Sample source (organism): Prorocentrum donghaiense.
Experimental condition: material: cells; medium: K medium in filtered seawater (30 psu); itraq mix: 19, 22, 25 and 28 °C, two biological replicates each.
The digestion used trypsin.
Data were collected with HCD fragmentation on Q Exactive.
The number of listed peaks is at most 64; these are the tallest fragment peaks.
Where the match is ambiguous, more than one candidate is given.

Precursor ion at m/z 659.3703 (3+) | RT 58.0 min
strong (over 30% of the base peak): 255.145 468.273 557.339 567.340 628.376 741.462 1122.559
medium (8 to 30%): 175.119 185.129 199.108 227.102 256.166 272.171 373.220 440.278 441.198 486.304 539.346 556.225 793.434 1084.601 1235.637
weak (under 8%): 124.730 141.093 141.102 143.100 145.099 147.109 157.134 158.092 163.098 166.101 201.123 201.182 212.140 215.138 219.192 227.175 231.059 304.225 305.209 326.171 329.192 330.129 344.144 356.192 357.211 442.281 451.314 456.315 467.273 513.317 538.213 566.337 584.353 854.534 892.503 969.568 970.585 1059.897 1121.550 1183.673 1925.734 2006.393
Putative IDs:
- (+304.21)-YVPEVDDILAAITPR (0.99)
Modified residues: an iTRAQ 8-plex tag on the N-terminus
Elemental formula: C83[13C]7H146N21[15N]O27
Theoretical neutral mass: 1975.0933 Da
Intensity explained: 88%
Backbone bonds with an ion: 13 of 14
Neutral mass: 1975.089 Da
Stretches of unproven order: P3-E4
Annotated peaks: LA-CO internal = 157.134; y1-NH3 = 158.092; y1 = 175.119; LA internal = 185.129; TP internal = 199.108; IT internal = 215.138; PE internal = 227.102; IL internal = 227.175; DD internal = 231.059; y2-NH3 = 255.145; LAA internal = 256.166; y2 = 272.171; tag ion = 305.209; VPE internal = 326.171; VDD internal = 330.129; EVD internal = 344.144; y3-NH3 = 356.192; AAIT internal = 357.211; y3 = 373.220; a1 = 440.278; PEVD internal = 441.198; b1 = 468.273; y4 = 486.304; a2 = 539.346; PEVDD internal = 556.225; y5 = 557.339; b2 = 567.340; y6 = 628.376; y7 = 741.462; b4 = 793.434; y8 = 854.534; b5 = 892.503; y9 = 969.568; y10 = 1084.601; b7 = 1122.559; y11 = 1183.673; b8 = 1235.637